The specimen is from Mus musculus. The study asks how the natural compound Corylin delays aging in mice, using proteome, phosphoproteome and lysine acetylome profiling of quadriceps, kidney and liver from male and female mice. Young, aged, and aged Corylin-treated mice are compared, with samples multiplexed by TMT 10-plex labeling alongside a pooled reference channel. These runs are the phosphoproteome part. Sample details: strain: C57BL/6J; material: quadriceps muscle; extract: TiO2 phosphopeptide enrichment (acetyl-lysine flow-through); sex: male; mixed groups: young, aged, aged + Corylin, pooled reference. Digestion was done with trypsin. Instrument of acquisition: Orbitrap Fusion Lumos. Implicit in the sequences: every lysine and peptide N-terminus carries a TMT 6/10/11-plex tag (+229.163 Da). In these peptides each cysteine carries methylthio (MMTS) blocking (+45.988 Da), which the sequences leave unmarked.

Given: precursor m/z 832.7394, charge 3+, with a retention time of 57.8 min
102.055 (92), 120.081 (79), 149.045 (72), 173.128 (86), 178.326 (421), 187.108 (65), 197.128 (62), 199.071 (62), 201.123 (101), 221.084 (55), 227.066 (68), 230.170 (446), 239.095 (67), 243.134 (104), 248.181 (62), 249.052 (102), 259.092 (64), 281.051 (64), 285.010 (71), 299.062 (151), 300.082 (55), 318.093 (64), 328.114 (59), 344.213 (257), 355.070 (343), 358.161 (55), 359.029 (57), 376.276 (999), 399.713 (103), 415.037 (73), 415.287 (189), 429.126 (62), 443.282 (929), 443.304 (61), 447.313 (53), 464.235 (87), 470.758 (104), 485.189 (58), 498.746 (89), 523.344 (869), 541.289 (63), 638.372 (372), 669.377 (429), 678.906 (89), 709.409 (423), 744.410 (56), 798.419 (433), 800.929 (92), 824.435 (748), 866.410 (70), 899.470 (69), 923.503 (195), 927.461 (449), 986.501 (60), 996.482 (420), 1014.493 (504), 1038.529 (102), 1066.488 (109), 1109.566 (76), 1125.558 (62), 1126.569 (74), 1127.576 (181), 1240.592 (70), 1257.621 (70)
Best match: NVPQ(deam)EESLEDSDVDADFK (very strong, 98%)
Mods: deamidation on Q4; Formula: C101[13C]8H168N22[15N]2O42; Monoisotopic mass: 2495.1957 Da; Intensity explained: 76%; Bond coverage: 16 of 17; Order taken from the database: P3-Q4
Peak labels:
- 102.06: imm. E
- 120.08: imm. F
- 173.13: int SL-CO
- 197.13: int VP
- 201.12: int SL
- 230.17: cleaved tag
- 243.13: int LE
- 259.09: int Q(deam)E
- 300.08: int DSD-H2O
- 318.09: int DSD
- 344.21: b1
- 358.16: int LED
- 376.28: y1
- 415.29: a2
- 443.28: b2
- 485.19: int PQ(deam)EE
- 523.34: y2
- 638.37: y3
- 669.38: b4
- 709.41: y4
- 798.42: b5
- 824.44: y5
- 899.47: a6
- 923.50: y6
- 927.46: b6
- 986.50: a7
- 996.48: b7-H2O
- 1014.49: b7
- 1038.53: y7
- 1109.57: b8-H2O
- 1125.56: y8
- 1126.57: y8 isotope
- 1127.58: b8
- 1240.59: y9